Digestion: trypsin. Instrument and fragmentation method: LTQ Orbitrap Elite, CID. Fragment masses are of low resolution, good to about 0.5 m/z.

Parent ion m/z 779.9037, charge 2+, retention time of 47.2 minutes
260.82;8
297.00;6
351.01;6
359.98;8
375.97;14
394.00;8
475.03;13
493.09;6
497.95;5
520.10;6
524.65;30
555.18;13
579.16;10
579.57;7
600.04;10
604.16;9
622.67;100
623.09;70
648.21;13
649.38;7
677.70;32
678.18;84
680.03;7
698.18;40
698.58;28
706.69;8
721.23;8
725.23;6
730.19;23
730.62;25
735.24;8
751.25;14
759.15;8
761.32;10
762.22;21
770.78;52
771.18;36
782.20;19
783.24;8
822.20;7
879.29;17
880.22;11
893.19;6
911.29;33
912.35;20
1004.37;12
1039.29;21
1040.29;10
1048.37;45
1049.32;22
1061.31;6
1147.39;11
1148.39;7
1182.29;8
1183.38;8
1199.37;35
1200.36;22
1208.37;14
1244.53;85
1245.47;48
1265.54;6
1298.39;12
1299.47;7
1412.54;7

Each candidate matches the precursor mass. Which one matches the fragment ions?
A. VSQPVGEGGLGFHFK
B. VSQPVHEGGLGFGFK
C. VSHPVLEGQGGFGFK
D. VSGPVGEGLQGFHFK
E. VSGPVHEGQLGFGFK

Answer: B, VSQPVHEGGLGFGFK. Matches (b and y ions) = 9 for A, 19 for B, 13 for C, 4 for D and 10 for E.

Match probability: 99%
Interpreted peaks: 297.00: b3-H2O, 351.01: y3, 394.00: b4-H2O, 493.09: b5-H2O, 524.65: y10(2+), 555.18: y5, 622.67: y12(2+), 648.21: b6, 649.38: b6 iso1, 677.70: y13-H2O(2+), 706.69: b14(2+), 721.23: y14-H2O(2+), 725.23: y7, 730.19: y14(2+), 759.15: b7-H2O, 770.78: p-H2O(2+), 782.20: y8, 783.24: y8 iso1, 893.19: y9-H2O, 911.29: y9, 912.35: y9 iso1, 1004.37: b10, 1048.37: y10, 1049.32: y10 iso1, 1061.31: b11, 1147.39: y11, 1148.39: y11 iso1, 1208.37: b12, 1244.53: y12, 1245.47: y12 iso1, 1265.54: b13, 1412.54: b14